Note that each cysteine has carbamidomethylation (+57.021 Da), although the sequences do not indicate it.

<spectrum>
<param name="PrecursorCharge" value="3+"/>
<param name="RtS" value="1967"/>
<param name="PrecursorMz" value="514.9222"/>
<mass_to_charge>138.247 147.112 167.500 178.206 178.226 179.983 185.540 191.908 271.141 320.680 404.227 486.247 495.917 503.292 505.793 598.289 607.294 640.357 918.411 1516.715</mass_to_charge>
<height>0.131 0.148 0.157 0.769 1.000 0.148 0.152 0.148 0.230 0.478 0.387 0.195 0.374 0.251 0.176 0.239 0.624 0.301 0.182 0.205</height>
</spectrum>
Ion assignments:
320.680,y5++
404.227,y3
503.292,y4
598.289,y10-H2O++
607.294,y10++
640.357,y5
Match: SK[GG]EEESVHVTQR (confidence 0.90)
Modifications: a diglycine remnant of ubiquitin on K2 | Precursor mass error: +0.9 ppm | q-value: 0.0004 | Protein: Origin recognition complex subunit 3 (ORC3, Q9UBD5) | Order not shown by the fragments: S1-K2, E3-V7, T10-R12

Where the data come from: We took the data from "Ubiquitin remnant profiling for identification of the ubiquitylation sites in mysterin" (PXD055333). Sample source (organism): Homo sapiens. The sample: strain: HEK293T; material: cells; genotype: mysterin RING finger mutant (H4014N) overexpression; extract: K-ε-GG ubiquitin remnant peptide enrichment. The peptides come from proteins digested with trypsin. MS2 spectra: HCD, acquired on Orbitrap Fusion Lumos.